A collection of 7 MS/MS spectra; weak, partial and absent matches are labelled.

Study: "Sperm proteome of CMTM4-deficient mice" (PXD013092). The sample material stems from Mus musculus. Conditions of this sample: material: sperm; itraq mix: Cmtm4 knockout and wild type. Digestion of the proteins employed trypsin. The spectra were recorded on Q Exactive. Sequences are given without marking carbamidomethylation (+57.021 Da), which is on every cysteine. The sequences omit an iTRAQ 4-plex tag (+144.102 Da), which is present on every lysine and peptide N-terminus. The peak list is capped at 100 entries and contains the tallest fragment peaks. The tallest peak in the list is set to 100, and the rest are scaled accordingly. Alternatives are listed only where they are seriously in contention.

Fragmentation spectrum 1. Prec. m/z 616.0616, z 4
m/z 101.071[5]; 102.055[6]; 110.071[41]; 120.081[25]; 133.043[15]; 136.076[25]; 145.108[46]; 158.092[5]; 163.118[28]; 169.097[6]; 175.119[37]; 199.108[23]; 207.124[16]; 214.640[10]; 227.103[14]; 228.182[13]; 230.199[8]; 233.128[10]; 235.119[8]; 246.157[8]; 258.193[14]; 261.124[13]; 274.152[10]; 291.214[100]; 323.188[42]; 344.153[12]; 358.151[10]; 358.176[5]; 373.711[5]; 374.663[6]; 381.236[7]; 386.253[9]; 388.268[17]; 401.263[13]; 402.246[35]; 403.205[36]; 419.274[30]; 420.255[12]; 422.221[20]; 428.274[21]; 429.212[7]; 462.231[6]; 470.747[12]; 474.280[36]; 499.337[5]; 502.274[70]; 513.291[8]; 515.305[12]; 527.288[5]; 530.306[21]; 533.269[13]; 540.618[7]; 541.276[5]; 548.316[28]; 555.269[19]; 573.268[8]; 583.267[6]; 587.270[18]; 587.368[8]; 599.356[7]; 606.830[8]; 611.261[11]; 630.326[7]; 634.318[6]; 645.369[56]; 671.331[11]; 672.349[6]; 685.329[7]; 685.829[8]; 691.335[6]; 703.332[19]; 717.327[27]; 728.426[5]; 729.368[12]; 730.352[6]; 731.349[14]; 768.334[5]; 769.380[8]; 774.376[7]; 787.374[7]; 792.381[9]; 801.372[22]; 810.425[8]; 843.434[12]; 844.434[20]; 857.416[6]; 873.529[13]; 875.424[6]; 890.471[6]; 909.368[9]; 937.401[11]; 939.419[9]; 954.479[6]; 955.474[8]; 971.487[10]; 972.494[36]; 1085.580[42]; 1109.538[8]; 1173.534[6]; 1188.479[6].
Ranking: {"ESTATGTM[Oxidation]PHPYPALTPEQK via the M+1 peak": "95%"}
Peaks accounted for: imm(Q) at 101.071 | imm(E) at 102.055 | imm(H) at 110.071 | imm(Y) at 136.076 | cleaved tag at 145.108 | a(1) at 246.157 | b(1) at 274.152 | y(1) at 291.214 | y(4) 2+ at 323.188 | internal PYP at 358.176 | y(5) 2+ at 373.711 | y(2)-H2O at 401.263 | y(2)-NH3 at 402.246 | y(2) at 419.274 | internal PYPA at 429.212 | b(3) at 462.231 | y(3)-H2O at 530.306 | b(4) at 533.269 | y(3) at 548.316 | b(10) 2+ at 587.270 | b(5) at 634.318 | y(4) at 645.369 | b(6) at 691.335 | b(12) 2+ at 717.327 | b(7)-H2O at 774.376 | b(7) at 792.381 | b(14) 2+ at 801.372 | b(8)-CH4SO at 875.424 | b(8) at 939.419 | b(10)-CH4SO at 1109.538 | b(10) at 1173.534

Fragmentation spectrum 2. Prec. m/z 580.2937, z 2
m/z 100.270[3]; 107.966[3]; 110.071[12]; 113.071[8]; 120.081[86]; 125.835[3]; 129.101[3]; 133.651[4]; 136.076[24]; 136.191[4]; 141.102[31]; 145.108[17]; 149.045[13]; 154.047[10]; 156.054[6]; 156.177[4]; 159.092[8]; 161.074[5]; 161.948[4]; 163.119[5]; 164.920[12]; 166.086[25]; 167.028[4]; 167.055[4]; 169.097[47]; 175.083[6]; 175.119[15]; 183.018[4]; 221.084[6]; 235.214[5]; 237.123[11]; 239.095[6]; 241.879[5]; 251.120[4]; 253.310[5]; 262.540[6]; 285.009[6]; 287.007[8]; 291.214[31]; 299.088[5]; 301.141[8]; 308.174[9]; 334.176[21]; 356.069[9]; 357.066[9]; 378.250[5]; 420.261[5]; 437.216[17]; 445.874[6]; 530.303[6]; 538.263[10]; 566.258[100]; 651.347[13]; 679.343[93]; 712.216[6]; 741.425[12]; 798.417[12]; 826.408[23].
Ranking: {"YEELFPAF": "99%"}
Peaks accounted for: imm(F) at 120.081 | imm(Y) at 136.076 | internal PA-CO at 141.102 | cleaved tag at 145.108 | y(1) at 166.086 | internal PA at 169.097 | y(2) at 237.123 | b(1) at 308.174 | y(3) at 334.176 | b(2) at 437.216 | a(3) at 538.263 | b(3) at 566.258 | a(4) at 651.347 | b(4) at 679.343 | a(5) at 798.417 | b(5) at 826.408

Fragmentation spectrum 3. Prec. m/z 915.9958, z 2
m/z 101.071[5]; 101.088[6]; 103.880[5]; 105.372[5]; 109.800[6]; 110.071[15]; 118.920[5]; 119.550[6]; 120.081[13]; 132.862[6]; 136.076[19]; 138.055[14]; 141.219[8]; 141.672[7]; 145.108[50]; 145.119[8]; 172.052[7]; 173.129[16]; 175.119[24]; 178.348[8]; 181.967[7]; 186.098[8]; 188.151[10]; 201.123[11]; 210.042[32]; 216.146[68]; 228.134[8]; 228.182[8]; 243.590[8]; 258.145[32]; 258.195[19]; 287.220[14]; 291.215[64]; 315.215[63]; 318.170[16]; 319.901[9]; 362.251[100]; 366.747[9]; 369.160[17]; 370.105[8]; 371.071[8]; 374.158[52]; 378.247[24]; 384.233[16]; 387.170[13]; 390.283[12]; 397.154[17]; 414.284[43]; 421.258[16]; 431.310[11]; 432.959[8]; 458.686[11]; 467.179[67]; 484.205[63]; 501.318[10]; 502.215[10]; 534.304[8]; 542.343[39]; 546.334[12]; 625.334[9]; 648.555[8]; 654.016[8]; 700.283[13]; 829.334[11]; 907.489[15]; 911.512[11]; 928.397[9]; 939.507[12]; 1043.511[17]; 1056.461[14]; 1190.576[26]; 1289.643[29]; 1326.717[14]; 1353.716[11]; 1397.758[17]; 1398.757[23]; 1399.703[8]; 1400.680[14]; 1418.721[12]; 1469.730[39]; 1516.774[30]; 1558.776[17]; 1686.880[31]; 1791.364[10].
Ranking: {"AVVQVFEGTSGIDAK, carrying a sodium ion in place of a proton (+21.982 Da) at an undetermined site": "90%"}
Peaks accounted for: imm(Q) at 101.071 | imm(F) at 120.081 | cleaved tag at 145.108 | a(1) at 188.151 | b(1) at 216.146 | internal SGI at 258.145 | a(2) at 287.220 | y(1) at 291.215 | b(2) at 315.215 | y(2) at 362.251 | b(3) at 414.284 | b(4) at 542.343 | precursor-NH3 2+ at 907.489 | a(7) at 911.512 | b(7) at 939.507 | y(9) at 1043.511 | y(10) at 1190.576 | y(11) at 1289.643 | y(12)-H2O at 1399.703 | y(12)-NH3 at 1400.680 | b(13) at 1469.730 | y(13) at 1516.774

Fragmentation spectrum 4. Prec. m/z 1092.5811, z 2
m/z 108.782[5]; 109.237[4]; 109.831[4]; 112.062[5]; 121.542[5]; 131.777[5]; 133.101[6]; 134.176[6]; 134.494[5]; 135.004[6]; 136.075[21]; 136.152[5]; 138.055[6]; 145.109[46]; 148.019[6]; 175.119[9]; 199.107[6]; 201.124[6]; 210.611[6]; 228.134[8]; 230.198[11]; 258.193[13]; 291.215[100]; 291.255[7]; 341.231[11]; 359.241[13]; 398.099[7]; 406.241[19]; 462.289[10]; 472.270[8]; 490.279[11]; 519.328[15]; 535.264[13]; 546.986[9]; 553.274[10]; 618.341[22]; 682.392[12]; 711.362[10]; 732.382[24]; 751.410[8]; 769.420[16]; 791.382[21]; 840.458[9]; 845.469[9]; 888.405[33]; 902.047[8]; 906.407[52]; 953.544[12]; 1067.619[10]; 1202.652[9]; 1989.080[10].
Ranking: {"ITMQNLN[Deamidated]DRLASYLDK": "65%", "ITMQNLNDRLASYLDK via the M+1 peak": "20%"}
Peaks accounted for for the first candidate: imm(Y) at 136.075 | cleaved tag at 145.109 | internal NL at 228.134 | a(1) at 230.198 | b(1) at 258.193 | y(1) at 291.215 | b(2)-H2O at 341.231 | b(2) at 359.241 | y(2) at 406.241 | a(3) at 462.289 | b(3)-H2O at 472.270 | b(3) at 490.279 | y(3) at 519.328 | b(4) at 618.341 | y(4) at 682.392 | b(5) at 732.382 | y(5)-H2O at 751.410 | y(5) at 769.420 | y(6) at 840.458 | b(6) at 845.469 | y(7) at 953.544

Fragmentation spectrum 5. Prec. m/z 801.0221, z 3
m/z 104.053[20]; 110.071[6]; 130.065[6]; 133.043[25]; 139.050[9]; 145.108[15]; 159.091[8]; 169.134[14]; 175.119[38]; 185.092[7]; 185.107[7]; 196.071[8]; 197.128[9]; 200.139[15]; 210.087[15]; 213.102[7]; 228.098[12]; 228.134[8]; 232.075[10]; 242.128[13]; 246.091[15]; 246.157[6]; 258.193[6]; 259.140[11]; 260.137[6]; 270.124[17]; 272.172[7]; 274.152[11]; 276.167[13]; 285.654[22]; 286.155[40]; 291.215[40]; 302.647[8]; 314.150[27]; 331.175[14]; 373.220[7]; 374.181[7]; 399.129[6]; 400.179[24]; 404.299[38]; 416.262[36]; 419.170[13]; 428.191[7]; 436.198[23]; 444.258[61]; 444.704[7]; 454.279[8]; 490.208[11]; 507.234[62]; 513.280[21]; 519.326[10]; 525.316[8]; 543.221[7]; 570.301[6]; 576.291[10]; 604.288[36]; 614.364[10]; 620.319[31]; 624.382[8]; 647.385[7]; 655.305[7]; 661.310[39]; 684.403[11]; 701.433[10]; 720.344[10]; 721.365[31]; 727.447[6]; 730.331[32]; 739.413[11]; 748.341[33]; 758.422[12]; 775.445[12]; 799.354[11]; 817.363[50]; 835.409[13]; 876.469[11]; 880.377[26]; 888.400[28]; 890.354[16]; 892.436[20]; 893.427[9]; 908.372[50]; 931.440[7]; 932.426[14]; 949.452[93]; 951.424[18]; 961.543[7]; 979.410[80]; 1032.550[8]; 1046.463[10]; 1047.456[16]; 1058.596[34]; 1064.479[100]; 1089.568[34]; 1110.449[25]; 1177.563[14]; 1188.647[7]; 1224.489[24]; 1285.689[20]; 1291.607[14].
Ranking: {"EGICGSCAMNIN[Deamidated]GGNTLACTR": "90%"}
Peaks accounted for: imm(M) at 104.053 | imm(C(cam)) at 133.043 | cleaved tag at 145.108 | y(1) at 175.119 | internal NI-CO at 200.139 | y(3)-NH3 2+ at 210.087 | internal NI at 228.134 | internal CA at 232.075 | internal MN at 246.091 | a(1) at 246.157 | y(2)-NH3 at 259.140 | b(1) at 274.152 | y(2) at 276.167 | b(2) at 331.175 | a(3) at 416.262 | y(3)-NH3 at 419.170 | y(3) at 436.198 | b(3) at 444.258 | y(4)-NH3 at 490.208 | y(4) at 507.234 | a(4) at 576.291 | b(4) at 604.288 | y(5) at 620.319 | b(5) at 661.310 | a(6) at 720.344 | y(6) at 721.365 | b(6)-H2O at 730.331 | b(6) at 748.341 | y(7) at 835.409 | a(7) at 880.377 | b(7)-H2O at 890.354 | y(8) at 892.436 | b(7) at 908.372 | y(9)-H2O at 931.440 | y(9)-NH3 at 932.426 | y(9) at 949.452 | b(8) at 979.410 | y(10)-H2O at 1046.463 | y(10)-NH3 at 1047.456 | y(10) at 1064.479 | b(9) at 1110.449 | y(11) at 1177.563 | b(10) at 1224.489 | y(12) at 1291.607

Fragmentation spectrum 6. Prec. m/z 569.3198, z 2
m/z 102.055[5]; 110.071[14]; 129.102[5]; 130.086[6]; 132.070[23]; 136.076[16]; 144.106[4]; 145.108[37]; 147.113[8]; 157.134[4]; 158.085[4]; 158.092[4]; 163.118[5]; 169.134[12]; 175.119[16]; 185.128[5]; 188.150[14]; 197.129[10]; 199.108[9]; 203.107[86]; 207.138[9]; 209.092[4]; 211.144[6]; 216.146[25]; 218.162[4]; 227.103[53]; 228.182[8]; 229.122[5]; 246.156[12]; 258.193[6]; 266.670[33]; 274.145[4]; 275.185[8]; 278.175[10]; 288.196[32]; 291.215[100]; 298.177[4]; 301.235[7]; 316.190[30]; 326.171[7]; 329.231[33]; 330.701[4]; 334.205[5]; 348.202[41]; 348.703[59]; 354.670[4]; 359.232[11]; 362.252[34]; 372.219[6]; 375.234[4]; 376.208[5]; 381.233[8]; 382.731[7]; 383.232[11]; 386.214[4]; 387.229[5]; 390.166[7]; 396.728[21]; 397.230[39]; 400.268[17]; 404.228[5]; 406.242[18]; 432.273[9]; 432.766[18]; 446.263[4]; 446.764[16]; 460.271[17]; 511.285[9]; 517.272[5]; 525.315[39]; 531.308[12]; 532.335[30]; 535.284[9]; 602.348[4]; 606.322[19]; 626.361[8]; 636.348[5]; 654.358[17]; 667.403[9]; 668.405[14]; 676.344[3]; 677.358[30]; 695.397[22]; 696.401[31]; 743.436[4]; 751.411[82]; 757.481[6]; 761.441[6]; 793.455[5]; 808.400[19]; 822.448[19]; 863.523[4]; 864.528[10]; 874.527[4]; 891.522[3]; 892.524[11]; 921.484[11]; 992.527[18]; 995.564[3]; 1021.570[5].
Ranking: {"ALMAAEDK via the M+1 peak": "90%"}
Peaks accounted for: imm(E) at 102.055 | cleaved tag at 145.108 | a(1) at 188.150 | b(1) at 216.146 | y(1) at 291.215 | a(2) at 301.235 | b(2) at 329.231 | y(2) at 406.242 | a(3) at 432.273 | b(3) at 460.271 | y(3)-H2O at 517.272 | b(4) at 531.308 | y(3) at 535.284 | b(5) at 602.348 | y(4) at 606.322 | y(5) at 677.358 | y(6) at 808.400 | y(7) at 921.484

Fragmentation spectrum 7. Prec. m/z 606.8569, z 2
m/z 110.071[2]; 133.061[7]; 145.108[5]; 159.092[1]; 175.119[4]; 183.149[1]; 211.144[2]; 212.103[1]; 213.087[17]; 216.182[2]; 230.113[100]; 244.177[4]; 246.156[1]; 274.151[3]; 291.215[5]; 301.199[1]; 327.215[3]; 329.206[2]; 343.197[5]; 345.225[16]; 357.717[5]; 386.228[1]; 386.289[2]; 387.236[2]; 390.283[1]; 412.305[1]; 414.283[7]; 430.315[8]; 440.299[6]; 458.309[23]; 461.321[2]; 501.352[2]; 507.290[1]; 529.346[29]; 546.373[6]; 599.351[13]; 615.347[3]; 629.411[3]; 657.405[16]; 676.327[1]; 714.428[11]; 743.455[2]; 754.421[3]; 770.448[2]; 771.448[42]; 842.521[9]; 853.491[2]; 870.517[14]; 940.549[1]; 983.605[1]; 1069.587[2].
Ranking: {"VTIAQGGVLPN": "99%"}
Peaks accounted for: y(1) at 133.061 | cleaved tag at 145.108 | internal LP-CO at 183.149 | internal LP at 211.144 | y(2)-H2O at 212.103 | y(2)-NH3 at 213.087 | a(1) at 216.182 | y(2) at 230.113 | b(1) at 244.177 | b(2)-H2O at 327.215 | y(3) at 343.197 | b(2) at 345.225 | a(3) at 430.315 | b(3)-H2O at 440.299 | b(3) at 458.309 | a(4) at 501.352 | b(4) at 529.346 | a(5) at 629.411 | b(5) at 657.405 | b(6) at 714.428 | a(7) at 743.455 | b(7)-NH3 at 754.421 | b(7) at 771.448 | a(8) at 842.521 | b(8)-NH3 at 853.491 | b(8) at 870.517 | b(9) at 983.605